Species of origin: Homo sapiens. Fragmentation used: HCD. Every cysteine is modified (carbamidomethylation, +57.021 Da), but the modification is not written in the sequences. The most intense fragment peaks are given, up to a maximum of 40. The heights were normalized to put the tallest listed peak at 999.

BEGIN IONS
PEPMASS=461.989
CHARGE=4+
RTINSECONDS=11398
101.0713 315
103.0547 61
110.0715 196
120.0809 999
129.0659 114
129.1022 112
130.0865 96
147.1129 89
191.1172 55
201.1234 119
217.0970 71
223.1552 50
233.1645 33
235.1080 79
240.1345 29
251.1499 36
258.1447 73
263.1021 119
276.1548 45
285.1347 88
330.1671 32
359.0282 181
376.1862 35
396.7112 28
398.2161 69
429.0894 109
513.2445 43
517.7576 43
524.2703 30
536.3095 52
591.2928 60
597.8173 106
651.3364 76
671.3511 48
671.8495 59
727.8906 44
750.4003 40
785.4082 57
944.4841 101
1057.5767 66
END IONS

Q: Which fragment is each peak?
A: 147.1129: y1 +K; 276.1548: y2 +E; 536.3095: y4 +FL; 651.3364: y5 +D; 750.4003: y6 +V; 944.4841: y8 +GH; 1057.5767: y9 +I; 671.3511: y11^2 +FH; 727.8906: y12^2 +L; 129.0659: b2 +GA; 597.8173: b11^2; 785.4082: b14^2 +DFL; 129.1022: y1-H2O; 130.0865: y1-NH3; 258.1447: y2-H2O; 101.0713: a2; 223.1552: int. HI-CO; 235.1080: int. FD-CO; 251.1499: int. HI; 263.1021: int. FD; 285.1347: int. FH; 376.1862: int. FDL; 398.2161: int. LFH; 513.2445: int. DLFH; 110.0715: immonium H; 120.0809: immonium F; 671.8495: y11^2 isotope

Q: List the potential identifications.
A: GAFDLFHIGHVDFLEK, 99%